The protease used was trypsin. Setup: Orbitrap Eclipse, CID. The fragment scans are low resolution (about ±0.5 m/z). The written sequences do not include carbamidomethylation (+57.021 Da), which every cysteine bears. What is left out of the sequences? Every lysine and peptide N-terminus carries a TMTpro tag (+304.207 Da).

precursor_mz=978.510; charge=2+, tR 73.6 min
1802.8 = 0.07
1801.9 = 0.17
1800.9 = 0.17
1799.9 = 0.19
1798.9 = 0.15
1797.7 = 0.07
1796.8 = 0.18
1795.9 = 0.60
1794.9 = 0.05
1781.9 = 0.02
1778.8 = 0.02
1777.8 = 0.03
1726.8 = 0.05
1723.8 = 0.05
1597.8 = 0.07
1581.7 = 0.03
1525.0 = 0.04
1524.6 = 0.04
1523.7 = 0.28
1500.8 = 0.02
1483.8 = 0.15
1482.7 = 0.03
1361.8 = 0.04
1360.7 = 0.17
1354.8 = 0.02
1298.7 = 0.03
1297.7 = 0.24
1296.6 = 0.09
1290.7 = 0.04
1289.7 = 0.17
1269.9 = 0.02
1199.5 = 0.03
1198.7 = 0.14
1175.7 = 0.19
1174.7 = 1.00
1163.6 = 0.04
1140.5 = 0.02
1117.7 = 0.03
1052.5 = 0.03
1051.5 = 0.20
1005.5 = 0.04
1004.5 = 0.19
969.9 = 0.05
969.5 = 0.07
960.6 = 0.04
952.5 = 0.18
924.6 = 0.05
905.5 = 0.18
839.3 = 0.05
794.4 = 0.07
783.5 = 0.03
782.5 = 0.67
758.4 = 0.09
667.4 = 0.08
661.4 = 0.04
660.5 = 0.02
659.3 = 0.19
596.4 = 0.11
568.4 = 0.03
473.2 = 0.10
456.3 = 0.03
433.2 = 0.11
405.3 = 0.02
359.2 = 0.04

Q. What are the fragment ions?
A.
1174.7,y11
782.5,b4
1523.7,y14
1297.7,b9
1051.5,b7
659.3,y6
1004.5,y9
1175.7,y11 iso1
905.5,y8
952.5,b6
1289.7,y12
1360.7,y13
1483.8,b11
1198.7,b8
433.2,b1
596.4,b2
473.2,y4
758.4,y7
667.4,b3
1597.8,b12
969.5,precursor-H2O++
924.6,a6
839.3,b5
1524.6,y14 iso1
359.2,y3
1361.8,y13 iso1
1290.7,y12 iso1
1005.5,y9 iso1
783.5,b4 iso1
456.3,y4-NH3
568.4,a2
1298.7,b9 iso1
1117.7,y10
1052.5,b7 iso1
1199.5,b8 iso1
405.3,a1
660.5,y6 iso1
1781.9,b14
1354.8,b10

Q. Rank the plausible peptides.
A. QYADGIVFVGENPSR [almost certain]

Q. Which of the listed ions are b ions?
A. b1, b2, b3, b4, b5, b6, b7, b8, b9, b10, b11, b12 and b14.

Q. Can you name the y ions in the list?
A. y3, y4, y6, y7, y8, y9, y10, y11, y12, y13 and y14.